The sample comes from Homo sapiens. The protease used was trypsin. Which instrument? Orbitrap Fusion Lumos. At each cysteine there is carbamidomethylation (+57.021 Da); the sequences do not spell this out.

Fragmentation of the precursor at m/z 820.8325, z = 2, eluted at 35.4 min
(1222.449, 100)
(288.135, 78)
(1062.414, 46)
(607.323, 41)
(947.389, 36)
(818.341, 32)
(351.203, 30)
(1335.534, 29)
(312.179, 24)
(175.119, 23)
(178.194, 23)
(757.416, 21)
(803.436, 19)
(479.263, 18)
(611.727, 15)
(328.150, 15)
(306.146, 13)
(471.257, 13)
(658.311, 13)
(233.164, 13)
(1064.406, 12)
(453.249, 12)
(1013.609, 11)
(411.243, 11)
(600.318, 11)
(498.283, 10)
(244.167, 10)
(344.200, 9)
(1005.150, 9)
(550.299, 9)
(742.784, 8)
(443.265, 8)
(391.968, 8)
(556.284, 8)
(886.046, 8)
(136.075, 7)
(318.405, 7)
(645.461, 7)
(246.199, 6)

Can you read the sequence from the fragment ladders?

Precursor neutral mass is 1639.650 Da (m/z 820.8325, charge state 2+).

y fragments, read from the C-terminus, starting with one water and one proton (19.018):
y1 175.119: +156.101 = R
y2 312.179: +137.060 = H
y3 411.243: +99.064 = V
y4 498.283: +87.040 = S
y5 658.311: +160.028 = C(+57.02)
y6 818.341: +160.030 = C(+57.02)
y7 947.389: +129.048 = E
y8 1062.414: +115.025 = D
y9 1222.449: +160.035 = C(+57.02)
y10 1335.534: +113.085 = L/I
From: last y ion; to: whole peptide (MH+); difference: 305.12 = a stretch that the mass alone does not identify

Sequence with mass gaps: [305.12]LCDECCSVHR. L = Leu or Ile.

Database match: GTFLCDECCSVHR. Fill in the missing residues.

305.12 Da is GTF, whose residues add up to 305.138.
The peptide's calculated mass is 1639.654 Da.

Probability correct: 99%
Peak assignments: y(1) at 175.119; b(3)-H2O at 288.135; b(3) at 306.146; y(2) at 312.179; y(3) at 411.243; y(4) at 498.283; y(9)++ at 611.727; y(5) at 658.311; y(6) at 818.341; y(7) at 947.389; y(8) at 1062.414; y(9) at 1222.449; y(10) at 1335.534